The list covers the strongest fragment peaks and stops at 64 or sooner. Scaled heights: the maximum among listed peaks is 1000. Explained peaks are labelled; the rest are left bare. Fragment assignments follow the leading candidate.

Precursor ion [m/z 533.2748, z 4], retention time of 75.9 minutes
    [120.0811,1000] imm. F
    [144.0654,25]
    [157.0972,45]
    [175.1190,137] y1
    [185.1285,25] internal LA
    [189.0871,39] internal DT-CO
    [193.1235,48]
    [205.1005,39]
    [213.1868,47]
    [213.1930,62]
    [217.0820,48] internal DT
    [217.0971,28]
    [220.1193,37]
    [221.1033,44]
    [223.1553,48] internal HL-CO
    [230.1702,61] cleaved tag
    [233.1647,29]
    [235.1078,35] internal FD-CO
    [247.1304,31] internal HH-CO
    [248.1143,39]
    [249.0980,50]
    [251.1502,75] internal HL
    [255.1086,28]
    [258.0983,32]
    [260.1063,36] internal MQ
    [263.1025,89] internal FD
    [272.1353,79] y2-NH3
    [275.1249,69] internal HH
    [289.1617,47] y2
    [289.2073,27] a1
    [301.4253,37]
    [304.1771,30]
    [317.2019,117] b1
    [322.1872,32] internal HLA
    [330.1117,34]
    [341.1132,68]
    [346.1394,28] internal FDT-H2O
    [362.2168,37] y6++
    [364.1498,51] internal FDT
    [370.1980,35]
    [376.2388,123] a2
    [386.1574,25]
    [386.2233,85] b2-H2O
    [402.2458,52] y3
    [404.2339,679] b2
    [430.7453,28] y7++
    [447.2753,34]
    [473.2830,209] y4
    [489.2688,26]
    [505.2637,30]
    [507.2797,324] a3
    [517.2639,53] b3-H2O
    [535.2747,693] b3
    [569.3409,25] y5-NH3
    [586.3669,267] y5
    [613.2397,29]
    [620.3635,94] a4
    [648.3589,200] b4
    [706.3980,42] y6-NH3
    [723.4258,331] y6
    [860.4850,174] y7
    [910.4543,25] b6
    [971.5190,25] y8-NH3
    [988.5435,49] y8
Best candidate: (+229.16)-SSMLFDTMQHHLALNR [99%]
PTMs: a TMT 6/10/11-plex tag on the N-terminus
Formula: C89[13C]4H149N26[15N]O26S2
Bonds covered: 13 of 15
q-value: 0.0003
Protein: Microtubule-associated protein 1B (Map1b, P14873)
Taxon: Mus musculus
Observed mass: 2129.070 Da

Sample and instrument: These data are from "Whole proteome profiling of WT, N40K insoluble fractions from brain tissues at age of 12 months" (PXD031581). organism=Mus musculus. Recorded for this sample: run type: fraction series; material: hippocampus; time: 12 months of age; extract: RIPA-insoluble fraction (8 M urea, 2% SDS); tmt mix: wild type and N40K transgenic; fraction: 29. Proteins were cut into peptides with trypsin. Acquisition details: instrument Q Exactive HF, fragmentation HCD.